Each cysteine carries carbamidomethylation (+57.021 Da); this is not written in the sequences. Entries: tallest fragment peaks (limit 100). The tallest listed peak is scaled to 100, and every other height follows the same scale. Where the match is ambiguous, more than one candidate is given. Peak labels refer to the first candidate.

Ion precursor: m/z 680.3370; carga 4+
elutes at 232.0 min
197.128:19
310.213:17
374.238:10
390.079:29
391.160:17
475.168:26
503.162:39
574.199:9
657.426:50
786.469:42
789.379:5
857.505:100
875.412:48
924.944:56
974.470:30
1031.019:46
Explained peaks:
310.213 → internal-PVL
391.160 → b3+
789.379 → y13++
875.412 → y15++
924.944 → y16++
974.470 → y17++
1031.019 → y18++
Match: FDQAPVLVVGDVMLDRYWHGGTSR
P(correct): 0.90
PTMs: none | Formula: C122H184N34O35S | Theoretical neutral mass: 2717.3384 Da | Error: -7.2 ppm | Explained intensity: 40% | Bonds covered: 6 of 23 | Source protein: Bifunctional protein HldE (hldE, Q88D93) | Protein positions: 8-31 | Taxon: Pseudomonas putida | Neutral mass: 2717.319 Da

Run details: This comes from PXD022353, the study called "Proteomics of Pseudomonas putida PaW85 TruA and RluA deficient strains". The sample was taken from Pseudomonas putida KT2440. Sample conditions: strain: PaW85 (KT2440 isogenic); material: whole cells; genotype: wild type; medium: M9 glucose + casamino acids; time: mid-log phase. Cleavage enzyme: trypsin. Measurements were performed with LTQ Orbitrap XL as the instrument.